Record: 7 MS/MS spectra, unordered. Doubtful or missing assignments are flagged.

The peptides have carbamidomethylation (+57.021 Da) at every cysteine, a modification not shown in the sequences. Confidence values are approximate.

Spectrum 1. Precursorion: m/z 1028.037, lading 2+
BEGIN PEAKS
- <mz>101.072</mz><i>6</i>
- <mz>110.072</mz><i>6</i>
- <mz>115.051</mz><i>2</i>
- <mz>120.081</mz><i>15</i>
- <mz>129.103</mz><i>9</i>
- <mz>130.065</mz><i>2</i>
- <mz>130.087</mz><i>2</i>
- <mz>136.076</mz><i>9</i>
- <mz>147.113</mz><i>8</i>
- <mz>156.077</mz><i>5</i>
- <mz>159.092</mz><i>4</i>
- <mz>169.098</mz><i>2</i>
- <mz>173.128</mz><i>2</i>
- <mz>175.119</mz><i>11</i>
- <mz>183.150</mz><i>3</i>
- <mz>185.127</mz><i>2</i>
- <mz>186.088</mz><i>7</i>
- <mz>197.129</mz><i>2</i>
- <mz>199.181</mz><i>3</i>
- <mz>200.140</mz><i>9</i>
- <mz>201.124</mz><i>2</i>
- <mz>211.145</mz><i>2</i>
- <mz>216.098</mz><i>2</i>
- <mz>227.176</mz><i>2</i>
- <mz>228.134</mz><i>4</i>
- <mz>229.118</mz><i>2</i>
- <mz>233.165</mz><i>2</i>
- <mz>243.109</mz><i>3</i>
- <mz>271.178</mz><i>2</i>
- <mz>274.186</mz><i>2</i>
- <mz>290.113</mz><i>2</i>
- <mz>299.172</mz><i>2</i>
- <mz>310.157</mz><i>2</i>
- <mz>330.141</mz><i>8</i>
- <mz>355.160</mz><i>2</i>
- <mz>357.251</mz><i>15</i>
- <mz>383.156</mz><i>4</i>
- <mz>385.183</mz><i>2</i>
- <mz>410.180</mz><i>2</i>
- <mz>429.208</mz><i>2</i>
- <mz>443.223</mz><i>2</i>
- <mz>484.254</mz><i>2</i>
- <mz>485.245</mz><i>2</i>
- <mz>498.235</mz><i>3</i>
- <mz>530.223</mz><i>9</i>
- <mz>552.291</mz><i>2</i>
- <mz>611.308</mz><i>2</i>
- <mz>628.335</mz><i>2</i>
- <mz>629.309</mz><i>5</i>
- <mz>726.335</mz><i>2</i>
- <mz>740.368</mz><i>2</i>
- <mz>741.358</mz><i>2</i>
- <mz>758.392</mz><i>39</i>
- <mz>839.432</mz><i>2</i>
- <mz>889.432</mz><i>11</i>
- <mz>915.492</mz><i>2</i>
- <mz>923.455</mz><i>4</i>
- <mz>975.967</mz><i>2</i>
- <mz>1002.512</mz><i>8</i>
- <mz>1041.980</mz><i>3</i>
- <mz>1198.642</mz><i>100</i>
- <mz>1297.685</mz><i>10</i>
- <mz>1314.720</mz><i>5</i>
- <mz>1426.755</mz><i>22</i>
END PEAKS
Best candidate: LSGGQSVEVPVLMPSWVNR
Probability correct: 90%
PTMs: none; Chemical formula: C91H147N25O27S; Measured neutral mass: 2054.059 Da; Order not fixed by the main ion series: L1-S2, G3-Q5, S6-V7, E8-V9, P10-V11, P14-N18
Fragment ions: 175.119 y(1), 758.392 y(6), 889.432 y(7), 1002.512 y(8), 1198.642 y(10), 1426.755 y(12), 201.124 b(2), 443.223 b(5), 1297.685 b(13), 741.358 y(6)-17, 611.308 b(7)-18, 740.368 b(8)-18, 839.432 b(9)-18, 173.128 a(2), 115.051 GG internal, 186.088 GQ internal, 197.129 VP internal, 216.098 QS internal, 229.118 VE internal, 243.109 GGQ internal, 330.141 SGGQ internal, 101.072 imm(Q), 159.092 imm(W)

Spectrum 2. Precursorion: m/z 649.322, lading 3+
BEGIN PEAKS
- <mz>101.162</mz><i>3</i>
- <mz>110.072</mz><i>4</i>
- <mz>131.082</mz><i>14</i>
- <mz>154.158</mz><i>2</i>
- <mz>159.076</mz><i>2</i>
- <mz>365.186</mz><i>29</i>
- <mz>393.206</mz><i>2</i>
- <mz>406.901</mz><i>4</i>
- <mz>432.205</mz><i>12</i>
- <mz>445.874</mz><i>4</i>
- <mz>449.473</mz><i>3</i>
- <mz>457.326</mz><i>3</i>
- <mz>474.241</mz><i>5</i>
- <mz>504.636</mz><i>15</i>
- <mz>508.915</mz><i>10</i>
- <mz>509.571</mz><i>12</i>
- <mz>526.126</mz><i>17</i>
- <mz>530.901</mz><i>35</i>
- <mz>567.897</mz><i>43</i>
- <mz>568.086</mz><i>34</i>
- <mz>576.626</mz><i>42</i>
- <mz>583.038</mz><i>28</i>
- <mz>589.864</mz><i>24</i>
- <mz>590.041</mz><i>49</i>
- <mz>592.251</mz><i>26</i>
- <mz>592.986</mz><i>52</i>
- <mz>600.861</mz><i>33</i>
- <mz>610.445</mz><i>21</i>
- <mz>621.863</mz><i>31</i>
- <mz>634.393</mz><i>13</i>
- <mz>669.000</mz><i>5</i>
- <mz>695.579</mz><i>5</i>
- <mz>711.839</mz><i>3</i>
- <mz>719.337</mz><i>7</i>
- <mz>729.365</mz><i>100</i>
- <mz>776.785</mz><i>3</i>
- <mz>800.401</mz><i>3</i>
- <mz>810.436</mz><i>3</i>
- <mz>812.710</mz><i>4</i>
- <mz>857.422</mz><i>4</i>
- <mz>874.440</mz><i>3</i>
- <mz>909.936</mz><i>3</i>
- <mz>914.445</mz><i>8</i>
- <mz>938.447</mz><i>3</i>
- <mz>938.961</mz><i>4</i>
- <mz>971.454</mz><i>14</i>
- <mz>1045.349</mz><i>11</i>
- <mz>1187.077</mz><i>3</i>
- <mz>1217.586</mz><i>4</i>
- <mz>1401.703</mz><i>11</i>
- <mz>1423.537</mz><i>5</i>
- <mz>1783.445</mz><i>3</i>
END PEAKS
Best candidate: ERCVLADSTHMTSGILR
Probability correct: 35%
Lower-ranked matches: none of these, probability 65%
Measured neutral mass: 1944.944 Da
Fragment ions: 1217.586 y(11), 1401.703 y(13), 729.365 b(6), 365.186 b(6)^2, 110.072 imm(H)

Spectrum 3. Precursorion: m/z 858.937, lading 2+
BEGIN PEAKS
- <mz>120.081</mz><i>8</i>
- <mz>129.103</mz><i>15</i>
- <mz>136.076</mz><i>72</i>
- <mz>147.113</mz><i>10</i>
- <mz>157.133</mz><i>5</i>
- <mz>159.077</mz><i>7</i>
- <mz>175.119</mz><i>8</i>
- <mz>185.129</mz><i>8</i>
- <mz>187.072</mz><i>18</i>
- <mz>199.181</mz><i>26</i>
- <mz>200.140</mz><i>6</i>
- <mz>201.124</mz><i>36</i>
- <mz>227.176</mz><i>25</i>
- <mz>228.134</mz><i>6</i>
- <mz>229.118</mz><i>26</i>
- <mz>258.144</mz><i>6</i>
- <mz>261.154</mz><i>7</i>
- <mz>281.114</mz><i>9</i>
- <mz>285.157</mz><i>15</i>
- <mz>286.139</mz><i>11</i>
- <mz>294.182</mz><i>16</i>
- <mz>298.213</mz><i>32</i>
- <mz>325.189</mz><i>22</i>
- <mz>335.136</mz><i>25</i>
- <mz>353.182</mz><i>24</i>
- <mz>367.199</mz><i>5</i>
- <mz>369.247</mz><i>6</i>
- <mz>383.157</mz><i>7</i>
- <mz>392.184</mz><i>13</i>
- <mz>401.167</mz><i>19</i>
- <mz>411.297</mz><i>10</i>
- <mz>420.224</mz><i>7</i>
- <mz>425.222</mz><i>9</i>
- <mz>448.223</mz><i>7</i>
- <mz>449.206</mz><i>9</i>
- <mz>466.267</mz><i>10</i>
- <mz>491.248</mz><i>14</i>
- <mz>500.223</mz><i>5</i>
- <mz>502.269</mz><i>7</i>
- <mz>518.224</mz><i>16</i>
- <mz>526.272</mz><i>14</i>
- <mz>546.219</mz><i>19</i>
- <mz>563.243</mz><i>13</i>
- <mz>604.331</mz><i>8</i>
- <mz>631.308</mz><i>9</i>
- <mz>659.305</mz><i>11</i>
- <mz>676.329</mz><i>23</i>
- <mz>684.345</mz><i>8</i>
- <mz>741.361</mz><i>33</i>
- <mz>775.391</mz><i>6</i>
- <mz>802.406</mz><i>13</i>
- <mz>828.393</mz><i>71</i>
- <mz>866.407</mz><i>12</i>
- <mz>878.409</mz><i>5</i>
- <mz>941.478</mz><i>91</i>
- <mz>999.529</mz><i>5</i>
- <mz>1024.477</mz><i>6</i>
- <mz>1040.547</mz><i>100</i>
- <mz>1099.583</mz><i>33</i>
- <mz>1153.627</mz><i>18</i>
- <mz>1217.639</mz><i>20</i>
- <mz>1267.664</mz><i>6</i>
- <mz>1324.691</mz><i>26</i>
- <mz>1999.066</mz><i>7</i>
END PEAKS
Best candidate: DAVDVSDAVQLLTENK
Probability correct: 90%
PTMs: none; Chemical formula: C72H121N19O29; Measured neutral mass: 1715.859 Da; Order not fixed by the main ion series: D1-A2, S6-L11, T13-E14
Fragment ions: 147.113 y(1), 261.154 y(2), 491.248 y(4), 604.331 y(5), 1217.639 y(11), 187.072 b(2), 286.139 b(3), 401.167 b(4), 129.103 y(1)-18, 383.157 b(4)-18, 159.077 a(2), 258.144 a(3)
Likely co-fragmented peptide: DLYGNIVLSGGTTMFK, 2+, precursor 858.44. Ions: 229.118 b(2), 294.182 y(2), 392.184 b(3), 425.222 y(3), 449.206 b(4), 526.272 y(4), 563.243 b(5), 676.329 b(6), 741.361 y(7), 828.393 y(8), 941.478 y(9), 1040.547 y(10), 1153.627 y(11), 1324.691 y(13)

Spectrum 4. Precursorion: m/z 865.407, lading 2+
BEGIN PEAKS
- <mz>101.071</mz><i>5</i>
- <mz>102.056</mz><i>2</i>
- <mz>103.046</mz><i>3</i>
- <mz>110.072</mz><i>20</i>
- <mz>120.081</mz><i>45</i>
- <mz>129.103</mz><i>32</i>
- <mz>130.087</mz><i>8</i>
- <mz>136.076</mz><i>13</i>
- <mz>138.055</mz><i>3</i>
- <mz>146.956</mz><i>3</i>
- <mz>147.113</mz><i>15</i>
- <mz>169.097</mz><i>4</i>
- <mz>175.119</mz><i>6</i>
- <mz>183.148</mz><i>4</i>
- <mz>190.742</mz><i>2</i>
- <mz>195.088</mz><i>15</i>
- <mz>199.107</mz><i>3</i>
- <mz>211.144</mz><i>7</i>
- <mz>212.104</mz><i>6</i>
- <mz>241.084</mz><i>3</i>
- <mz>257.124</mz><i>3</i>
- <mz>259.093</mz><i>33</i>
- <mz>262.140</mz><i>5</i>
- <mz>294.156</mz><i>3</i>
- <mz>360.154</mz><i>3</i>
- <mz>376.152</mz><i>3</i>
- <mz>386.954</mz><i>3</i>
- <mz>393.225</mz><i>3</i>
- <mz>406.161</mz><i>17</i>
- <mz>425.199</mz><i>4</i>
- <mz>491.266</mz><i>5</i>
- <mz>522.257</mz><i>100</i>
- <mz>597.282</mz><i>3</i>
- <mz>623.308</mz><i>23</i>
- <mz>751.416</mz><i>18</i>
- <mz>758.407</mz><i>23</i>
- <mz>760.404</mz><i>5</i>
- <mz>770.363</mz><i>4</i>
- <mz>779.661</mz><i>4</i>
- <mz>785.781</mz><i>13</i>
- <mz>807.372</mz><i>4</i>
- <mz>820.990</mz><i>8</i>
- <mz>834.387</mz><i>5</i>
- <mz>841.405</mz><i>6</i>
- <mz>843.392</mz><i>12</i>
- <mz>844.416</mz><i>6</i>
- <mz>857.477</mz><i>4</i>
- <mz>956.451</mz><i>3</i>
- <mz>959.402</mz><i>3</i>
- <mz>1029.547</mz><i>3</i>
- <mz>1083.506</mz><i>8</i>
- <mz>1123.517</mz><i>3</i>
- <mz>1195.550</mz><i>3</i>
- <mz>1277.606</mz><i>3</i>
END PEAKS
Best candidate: EEFLQQNAFTPYDK
Probability correct: 99%
PTMs: none; Chemical formula: C79H112N18O26; Measured neutral mass: 1728.799 Da; Order not fixed by the main ion series: L4-Q5, Q6-N7
Fragment ions: 147.113 y(1), 262.140 y(2), 425.199 y(3), 522.257 y(4), 623.308 y(5), 770.363 y(6), 841.405 y(7), 1083.506 y(9), 259.093 b(2), 406.161 b(3), 129.103 y(1)-18, 130.087 y(1)-17, 597.282 y(10)-18^2, 241.084 b(2)-18, 102.056 a(1), 199.107 TP internal, 257.124 QQ internal, 376.152 PYD internal, 101.071 imm(Q), 120.081 imm(F), 136.076 imm(Y)

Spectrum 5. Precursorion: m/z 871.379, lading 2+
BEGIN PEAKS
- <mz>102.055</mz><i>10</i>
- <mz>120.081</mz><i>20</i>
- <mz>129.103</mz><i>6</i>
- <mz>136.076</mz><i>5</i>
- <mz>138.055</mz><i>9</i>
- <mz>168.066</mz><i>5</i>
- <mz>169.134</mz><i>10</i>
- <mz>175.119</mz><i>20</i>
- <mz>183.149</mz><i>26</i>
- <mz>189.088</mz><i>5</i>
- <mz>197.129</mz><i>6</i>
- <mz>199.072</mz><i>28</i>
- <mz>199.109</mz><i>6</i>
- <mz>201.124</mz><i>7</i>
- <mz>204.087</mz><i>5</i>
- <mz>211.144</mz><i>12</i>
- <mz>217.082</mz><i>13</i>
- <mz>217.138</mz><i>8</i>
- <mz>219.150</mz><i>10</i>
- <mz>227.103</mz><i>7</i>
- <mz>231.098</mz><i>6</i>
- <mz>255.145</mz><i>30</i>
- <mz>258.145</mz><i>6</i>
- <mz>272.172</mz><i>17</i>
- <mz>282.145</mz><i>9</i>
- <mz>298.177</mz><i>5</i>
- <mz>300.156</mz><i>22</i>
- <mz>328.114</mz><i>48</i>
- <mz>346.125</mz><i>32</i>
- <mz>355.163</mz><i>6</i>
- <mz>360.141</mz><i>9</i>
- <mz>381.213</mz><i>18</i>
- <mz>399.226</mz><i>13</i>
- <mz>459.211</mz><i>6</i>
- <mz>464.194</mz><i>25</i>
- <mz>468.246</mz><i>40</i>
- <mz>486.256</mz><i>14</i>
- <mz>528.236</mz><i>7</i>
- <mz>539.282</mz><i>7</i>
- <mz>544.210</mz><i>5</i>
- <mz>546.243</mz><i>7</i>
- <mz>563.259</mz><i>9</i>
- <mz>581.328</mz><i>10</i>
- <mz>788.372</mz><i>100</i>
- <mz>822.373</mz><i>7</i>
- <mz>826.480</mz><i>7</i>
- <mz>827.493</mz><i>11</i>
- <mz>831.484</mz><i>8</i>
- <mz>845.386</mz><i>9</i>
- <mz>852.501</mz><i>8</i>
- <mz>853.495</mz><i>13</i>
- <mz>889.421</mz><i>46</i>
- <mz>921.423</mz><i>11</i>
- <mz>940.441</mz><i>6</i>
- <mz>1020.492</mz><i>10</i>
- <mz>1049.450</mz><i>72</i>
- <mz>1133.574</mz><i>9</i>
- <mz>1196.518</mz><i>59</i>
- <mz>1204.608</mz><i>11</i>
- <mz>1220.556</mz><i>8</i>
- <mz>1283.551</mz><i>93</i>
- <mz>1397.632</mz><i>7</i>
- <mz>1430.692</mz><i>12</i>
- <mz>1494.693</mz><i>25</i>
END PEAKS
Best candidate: DTELSFCTPQVCER
Probability correct: 99%
PTMs: only the fixed ones; Chemical formula: C71H112N20O27S2; Measured neutral mass: 1740.743 Da; Order not fixed by the main ion series: D1-T2, P9-Q10, C12-E13
Fragment ions: 175.119 y(1), 464.194 y(3), 563.259 y(4), 788.372 y(6), 889.421 y(7), 1049.450 y(8), 1196.518 y(9), 1283.551 y(10), 217.082 b(2), 346.125 b(3), 459.211 b(4), 546.243 b(5), 199.072 b(2)-18, 328.114 b(3)-18, 528.236 b(5)-18, 189.088 a(2), 199.109 TP internal, 201.124 LS internal, 231.098 TE internal, 102.055 imm(E), 120.081 imm(F)

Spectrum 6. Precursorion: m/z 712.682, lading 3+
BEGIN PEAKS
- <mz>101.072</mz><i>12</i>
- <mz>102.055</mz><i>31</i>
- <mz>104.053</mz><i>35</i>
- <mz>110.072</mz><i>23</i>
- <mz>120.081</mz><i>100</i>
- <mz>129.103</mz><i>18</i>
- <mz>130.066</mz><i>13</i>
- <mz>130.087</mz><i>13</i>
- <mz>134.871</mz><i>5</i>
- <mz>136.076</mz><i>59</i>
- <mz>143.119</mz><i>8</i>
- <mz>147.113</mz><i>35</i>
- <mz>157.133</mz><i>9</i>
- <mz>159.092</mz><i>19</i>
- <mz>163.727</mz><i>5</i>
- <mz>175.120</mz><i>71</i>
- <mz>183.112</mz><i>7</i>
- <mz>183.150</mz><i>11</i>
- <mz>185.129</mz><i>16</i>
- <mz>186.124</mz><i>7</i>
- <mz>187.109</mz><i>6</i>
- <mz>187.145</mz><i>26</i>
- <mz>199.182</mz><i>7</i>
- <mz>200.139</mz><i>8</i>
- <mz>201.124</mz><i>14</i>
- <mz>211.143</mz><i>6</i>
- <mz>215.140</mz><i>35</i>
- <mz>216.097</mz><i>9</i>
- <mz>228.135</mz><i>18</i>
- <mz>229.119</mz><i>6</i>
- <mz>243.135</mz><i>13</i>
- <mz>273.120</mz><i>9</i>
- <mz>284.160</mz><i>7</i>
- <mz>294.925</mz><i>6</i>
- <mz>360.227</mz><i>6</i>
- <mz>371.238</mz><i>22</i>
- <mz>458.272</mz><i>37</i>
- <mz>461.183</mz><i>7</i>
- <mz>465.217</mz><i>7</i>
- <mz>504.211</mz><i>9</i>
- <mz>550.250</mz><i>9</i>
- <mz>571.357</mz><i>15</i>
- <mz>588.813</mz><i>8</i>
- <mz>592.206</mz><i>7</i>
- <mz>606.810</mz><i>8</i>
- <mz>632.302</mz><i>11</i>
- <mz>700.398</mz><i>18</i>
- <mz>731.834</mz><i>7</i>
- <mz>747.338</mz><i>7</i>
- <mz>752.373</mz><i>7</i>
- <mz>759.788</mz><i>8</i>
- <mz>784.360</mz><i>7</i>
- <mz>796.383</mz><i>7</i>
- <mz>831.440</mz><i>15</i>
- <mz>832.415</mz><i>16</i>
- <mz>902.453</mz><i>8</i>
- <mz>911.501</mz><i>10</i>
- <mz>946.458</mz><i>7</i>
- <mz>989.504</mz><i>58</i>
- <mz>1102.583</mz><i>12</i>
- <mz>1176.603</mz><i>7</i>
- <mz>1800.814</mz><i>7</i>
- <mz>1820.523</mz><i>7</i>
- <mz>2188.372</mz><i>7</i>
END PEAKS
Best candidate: M[Oxidation]NDSQLDTLISAMELSPVR
Probability correct: 99%
PTMs: oxidation on M1; Chemical formula: C88H150N24O33S2; Measured neutral mass: 2135.024 Da; Order not fixed by the main ion series: M1-Q5, L6-L9, S11-A12, P17-V18
Fragment ions: 175.120 y(1), 371.238 y(3), 186.124 y(3)^2, 458.272 y(4), 571.357 y(5), 700.398 y(6), 831.440 y(7), 989.504 y(9), 1102.583 y(10), 592.206 b(5), 284.160 SPV internal, 101.072 imm(Q), 102.055 imm(E), 104.053 imm(M)

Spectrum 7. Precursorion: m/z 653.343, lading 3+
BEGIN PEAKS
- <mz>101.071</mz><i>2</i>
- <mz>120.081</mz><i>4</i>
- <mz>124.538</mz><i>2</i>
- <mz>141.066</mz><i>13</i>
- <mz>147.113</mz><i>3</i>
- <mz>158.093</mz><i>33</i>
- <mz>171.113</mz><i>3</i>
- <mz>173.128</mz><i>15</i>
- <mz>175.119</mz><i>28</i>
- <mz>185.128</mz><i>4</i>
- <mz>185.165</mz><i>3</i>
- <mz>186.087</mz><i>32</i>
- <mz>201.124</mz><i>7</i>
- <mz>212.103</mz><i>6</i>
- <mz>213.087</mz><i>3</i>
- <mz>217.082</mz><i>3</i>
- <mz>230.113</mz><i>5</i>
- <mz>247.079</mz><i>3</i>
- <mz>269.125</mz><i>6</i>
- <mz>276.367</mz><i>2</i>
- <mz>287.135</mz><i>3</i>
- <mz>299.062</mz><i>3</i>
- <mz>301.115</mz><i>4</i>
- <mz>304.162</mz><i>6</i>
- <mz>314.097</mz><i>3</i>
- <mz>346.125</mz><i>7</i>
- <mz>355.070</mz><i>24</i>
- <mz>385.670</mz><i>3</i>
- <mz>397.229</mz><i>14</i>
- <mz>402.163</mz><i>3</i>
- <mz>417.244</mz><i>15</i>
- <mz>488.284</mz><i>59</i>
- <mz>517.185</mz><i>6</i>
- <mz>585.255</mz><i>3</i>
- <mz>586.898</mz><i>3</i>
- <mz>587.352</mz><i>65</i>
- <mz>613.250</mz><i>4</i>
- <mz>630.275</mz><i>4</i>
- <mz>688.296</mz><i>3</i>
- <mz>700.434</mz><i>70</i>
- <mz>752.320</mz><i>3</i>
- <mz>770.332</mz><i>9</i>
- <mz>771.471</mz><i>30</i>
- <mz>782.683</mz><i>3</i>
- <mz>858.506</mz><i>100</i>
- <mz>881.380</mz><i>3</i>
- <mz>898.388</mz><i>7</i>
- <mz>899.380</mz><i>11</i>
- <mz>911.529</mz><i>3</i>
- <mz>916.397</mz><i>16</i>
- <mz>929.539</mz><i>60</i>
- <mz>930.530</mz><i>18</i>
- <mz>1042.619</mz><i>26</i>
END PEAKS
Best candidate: NADTDLGTQLASALVALER
Probability correct: 99%
PTMs: none; Chemical formula: C82H140N24O31; Measured neutral mass: 1957.007 Da; Order not fixed by the main ion series: N1-A2, G7-Q9
Fragment ions: 175.119 y(1), 304.162 y(2), 417.244 y(3), 488.284 y(4), 587.352 y(5), 700.434 y(6), 771.471 y(7), 858.506 y(8), 929.539 y(9), 1042.619 y(10), 186.087 b(2), 301.115 b(3), 402.163 b(4), 517.185 b(5), 630.275 b(6), 916.397 b(9), 287.135 y(2)-17, 911.529 y(9)-18, 613.250 b(6)-17, 770.332 b(8)-18, 898.388 b(9)-18, 899.380 b(9)-17, 158.093 a(2), 171.113 LG internal, 185.128 LA internal, 212.103 TQ-18 internal, 217.082 DT internal, 230.113 TQ internal, 101.071 imm(Q)

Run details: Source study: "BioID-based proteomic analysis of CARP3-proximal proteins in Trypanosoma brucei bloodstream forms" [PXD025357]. The sample was obtained from Trypanosoma brucei. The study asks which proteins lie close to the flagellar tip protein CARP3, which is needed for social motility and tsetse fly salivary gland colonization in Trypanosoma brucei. Proteolysis: trypsin. Spectrometer: Q Exactive. Where isotope peaks gave a fragment's charge, it was converted to its singly charged m/z.